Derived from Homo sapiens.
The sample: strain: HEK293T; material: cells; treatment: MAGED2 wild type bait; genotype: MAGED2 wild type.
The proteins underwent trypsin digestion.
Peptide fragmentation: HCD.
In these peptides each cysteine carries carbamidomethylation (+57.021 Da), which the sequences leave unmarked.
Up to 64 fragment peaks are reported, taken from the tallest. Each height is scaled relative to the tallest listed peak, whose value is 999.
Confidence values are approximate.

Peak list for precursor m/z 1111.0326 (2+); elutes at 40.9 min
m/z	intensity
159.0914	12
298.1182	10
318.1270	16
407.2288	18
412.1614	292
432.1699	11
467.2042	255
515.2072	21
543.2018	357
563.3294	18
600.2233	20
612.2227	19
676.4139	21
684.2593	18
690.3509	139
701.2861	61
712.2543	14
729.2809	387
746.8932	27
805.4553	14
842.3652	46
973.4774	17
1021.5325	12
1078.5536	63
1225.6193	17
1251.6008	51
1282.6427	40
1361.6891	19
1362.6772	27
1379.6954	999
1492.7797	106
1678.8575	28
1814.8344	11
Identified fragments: 407.2288 (y3), 563.3294 (y4), 676.4139 (y5), 805.4553 (y6), 1021.5325 (y8), 1078.5536 (y9), 1225.6193 (y10), 1282.6427 (y11), 1379.6954 (y12), 690.3509 (y12²⁺), 1492.7797 (y13), 746.8932 (y13²⁺), 1678.8575 (y14), 298.1182 (b2), 412.1614 (b3), 543.2018 (b4), 729.2809 (b5), 842.3652 (b6), 1814.8344 (b15), 1361.6891 (y12-H2O), 1362.6772 (y12-NH3), 712.2543 (b5-NH3), 515.2072 (a4), 701.2861 (a5), 318.1270 (internal MW), 432.1699 (internal WNM), 159.0914 (imm W)
Match: [Gln->pyro-Glu]-QWNMWIPGFGSEEIRPYK (high, 99%)
Mods: cyclisation to pyroglutamate on the N-terminus
Explained intensity: 88%
Protein's organism: Homo sapiens
Observed mass: 2220.051 Da
Residues the ladder does not order: Q1-W2, S11-E12, P16-K18